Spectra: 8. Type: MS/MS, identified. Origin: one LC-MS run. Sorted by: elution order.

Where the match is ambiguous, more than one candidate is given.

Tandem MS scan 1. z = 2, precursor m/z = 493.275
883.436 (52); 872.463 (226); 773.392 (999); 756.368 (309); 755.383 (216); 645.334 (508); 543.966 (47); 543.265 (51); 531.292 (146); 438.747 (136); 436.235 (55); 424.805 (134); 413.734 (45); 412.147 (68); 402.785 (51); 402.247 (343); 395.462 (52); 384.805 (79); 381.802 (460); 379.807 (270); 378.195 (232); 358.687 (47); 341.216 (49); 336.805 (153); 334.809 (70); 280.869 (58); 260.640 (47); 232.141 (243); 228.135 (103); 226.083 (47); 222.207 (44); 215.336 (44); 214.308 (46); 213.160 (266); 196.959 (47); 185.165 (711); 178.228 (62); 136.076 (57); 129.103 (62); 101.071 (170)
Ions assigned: 101.071 is immonium Q | 185.165 is a2+ | 213.160 is b2+ | 228.135 is internal VQ | 232.141 is y2+ | 341.216 is b3+ | 378.195 is y7-H2O++ | 402.247 is y4+ | 531.292 is y5+ | 645.334 is y6+ | 755.383 is y7-H2O+ | 756.368 is y7-NH3+ | 773.392 is y7+ | 872.463 is y8+
Call: IVQNEGIGR (confident)
Mods: none
Elemental formula: C41H72N14O14
Share of listed intensity explained: 66%
From protein: Glideosome-associated connector (PBANKA_1137800, A0A509APX7)
Species: Plasmodium berghei

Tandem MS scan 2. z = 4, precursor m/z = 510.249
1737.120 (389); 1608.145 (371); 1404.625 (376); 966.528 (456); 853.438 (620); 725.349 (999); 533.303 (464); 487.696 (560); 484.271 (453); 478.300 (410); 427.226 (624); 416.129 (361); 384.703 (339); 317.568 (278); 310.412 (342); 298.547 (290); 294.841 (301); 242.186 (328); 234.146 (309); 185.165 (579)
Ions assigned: 234.146 is y2+ | 427.226 is y7++ | 533.303 is y9++ | 725.349 is y6+ | 853.438 is y7+ | 966.528 is y8+
Call: EDNKNENEVLKSEFQSK (probable)
Mods: none
Elemental formula: C85H136N24O34
Share of listed intensity explained: 39%
From protein: Glutamate dehydrogenase, putative (PBANKA_1228200, A0A509ANY7)
Species: Plasmodium berghei

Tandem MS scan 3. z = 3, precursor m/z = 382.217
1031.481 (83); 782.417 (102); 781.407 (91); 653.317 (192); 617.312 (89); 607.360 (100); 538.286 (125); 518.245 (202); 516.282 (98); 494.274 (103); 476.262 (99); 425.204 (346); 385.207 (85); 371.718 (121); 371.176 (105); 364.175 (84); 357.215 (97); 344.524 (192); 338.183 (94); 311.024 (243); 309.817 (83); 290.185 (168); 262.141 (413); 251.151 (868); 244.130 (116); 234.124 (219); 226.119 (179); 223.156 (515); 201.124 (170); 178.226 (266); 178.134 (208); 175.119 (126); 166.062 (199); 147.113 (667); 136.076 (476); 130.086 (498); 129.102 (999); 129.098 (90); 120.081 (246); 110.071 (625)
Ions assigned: 110.071 is immonium H | 129.102 is y1-H2O+ | 130.086 is y1-NH3+ | 136.076 is immonium Y | 147.113 is y1+ | 223.156 is a2+ | 244.130 is y2-H2O+ | 251.151 is b2+ | 262.141 is y2+ | 344.524 is y8+++ | 357.215 is internal IKD | 425.204 is y3+ | 494.274 is internal HIKD | 516.282 is y8++ | 538.286 is y4+ | 607.360 is b5+ | 653.317 is y5+ | 781.407 is y6+
Call: LHIKDLYDK (confident)
Mods: none
Elemental formula: C53H85N13O15
Share of listed intensity explained: 67%
From protein: Nuclear formin-like protein MISFIT (PBANKA_1038200, A0A509ANE6)
Species: Plasmodium berghei

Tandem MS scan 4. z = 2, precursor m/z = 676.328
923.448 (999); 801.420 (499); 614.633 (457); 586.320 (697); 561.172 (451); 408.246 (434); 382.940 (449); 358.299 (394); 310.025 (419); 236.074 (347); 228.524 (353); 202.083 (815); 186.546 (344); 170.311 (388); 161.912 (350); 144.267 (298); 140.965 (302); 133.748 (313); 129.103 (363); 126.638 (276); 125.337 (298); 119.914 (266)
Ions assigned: 129.103 is y1-H2O+ | 202.083 is b2+ | 586.320 is y5+ | 923.448 is y8+
Call: NSNLYSSPNDIK (probable)
Mods: none
Elemental formula: C57H90N16O22
Share of listed intensity explained: 30%
From protein: Uncharacterized protein (PBANKA_1365100, A0A509AYN3)
Species: Plasmodium berghei

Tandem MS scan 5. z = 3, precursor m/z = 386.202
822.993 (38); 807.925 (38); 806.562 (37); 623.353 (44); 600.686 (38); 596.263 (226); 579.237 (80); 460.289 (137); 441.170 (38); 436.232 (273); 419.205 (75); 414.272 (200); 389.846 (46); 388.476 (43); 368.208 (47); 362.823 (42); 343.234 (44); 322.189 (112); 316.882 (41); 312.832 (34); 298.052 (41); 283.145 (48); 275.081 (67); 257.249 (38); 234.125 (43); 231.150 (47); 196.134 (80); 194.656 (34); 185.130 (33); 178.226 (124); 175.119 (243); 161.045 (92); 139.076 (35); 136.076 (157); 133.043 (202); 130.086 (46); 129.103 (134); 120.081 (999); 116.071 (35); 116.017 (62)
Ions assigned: 120.081 is immonium F | 133.043 is immonium C(cam) | 175.119 is y1+ | 275.081 is internal C[Carbamidomethyl]N | 322.189 is y2+ | 343.234 is b3+ | 414.272 is b4+ | 419.205 is y3-NH3+ | 436.232 is y3+ | 579.237 is y4-NH3+ | 596.263 is y4+
Call: KITAFC[Carbamidomethyl]NFR (confident)
Mods: carbamidomethylation on C6
Elemental formula: C52H81N15O13S
Share of listed intensity explained: 60%
From protein: Uncharacterized protein (PBANKA_1331300, A0A509AQ36)
Species: Plasmodium berghei

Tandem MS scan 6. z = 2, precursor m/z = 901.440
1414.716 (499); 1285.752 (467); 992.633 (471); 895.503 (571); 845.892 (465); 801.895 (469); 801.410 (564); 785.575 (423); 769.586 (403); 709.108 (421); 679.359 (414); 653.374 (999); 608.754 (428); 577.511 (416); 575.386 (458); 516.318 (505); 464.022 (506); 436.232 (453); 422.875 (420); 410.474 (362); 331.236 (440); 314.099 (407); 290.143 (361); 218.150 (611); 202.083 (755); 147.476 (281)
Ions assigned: 202.083 is b2+ | 218.150 is y2+ | 314.099 is b3-NH3+ | 331.236 is y3+ | 436.232 is internal LHNA | 516.318 is y5+ | 653.374 is y6+ | 895.503 is y8+
Call: SNEGYENIELHNALAK (probable)
Mods: none
Elemental formula: C77H120N22O28
Share of listed intensity explained: 38%
From protein: Clathrin heavy chain (PBANKA_1434700, A0A509ARS1)
Species: Plasmodium berghei

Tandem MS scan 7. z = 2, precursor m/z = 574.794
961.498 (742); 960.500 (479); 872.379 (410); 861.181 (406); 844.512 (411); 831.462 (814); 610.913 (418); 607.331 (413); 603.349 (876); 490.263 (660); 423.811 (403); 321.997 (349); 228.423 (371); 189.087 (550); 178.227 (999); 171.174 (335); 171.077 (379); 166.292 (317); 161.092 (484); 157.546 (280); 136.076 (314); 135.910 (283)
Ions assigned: 161.092 is a2+ | 171.077 is b2-H2O+ | 189.087 is b2+ | 490.263 is y4+ | 603.349 is y5+ | 831.462 is y7+ | 960.500 is y8+
Call: TSEDLIESVR (probable)
Mods: none
Elemental formula: C47H81N13O20
Share of listed intensity explained: 40%
From protein: NE-rich protein (PBANKA_0621300, A0A509AFF7)
Species: Plasmodium berghei

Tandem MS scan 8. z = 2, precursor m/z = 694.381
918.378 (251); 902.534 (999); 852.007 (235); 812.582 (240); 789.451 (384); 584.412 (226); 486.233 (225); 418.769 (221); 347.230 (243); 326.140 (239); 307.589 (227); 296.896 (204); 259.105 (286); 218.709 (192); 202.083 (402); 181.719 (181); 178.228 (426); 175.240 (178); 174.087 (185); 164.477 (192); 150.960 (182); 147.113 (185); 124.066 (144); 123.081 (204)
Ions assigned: 147.113 is y1+ | 174.087 is a2+ | 202.083 is b2+ | 259.105 is b3+ | 347.230 is y3+ | 486.233 is b5+ | 789.451 is y7+ | 902.534 is y8+
Call: NSGNILNTNLISK (confident)
Mods: none
Elemental formula: C58H102N18O21
Share of listed intensity explained: 45%
From protein: Uncharacterized protein (PBANKA_0310500, A0A509ADE5)
Species: Plasmodium berghei

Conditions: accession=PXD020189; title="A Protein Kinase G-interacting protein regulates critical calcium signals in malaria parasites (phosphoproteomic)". The specimen is from Plasmodium berghei ANKA. Proteins separated by SDS-PAGE, 180-220 kDa band excised, in-gel trypsin digestion, TiO2 then Fe-NTA phosphopeptide enrichment; nanoLC C18 90 min gradient, Orbitrap Fusion Lumos DDA with HCD. Sample conditions: strain: ANKA. The protease here was trypsin. Instrument = Orbitrap Fusion Lumos.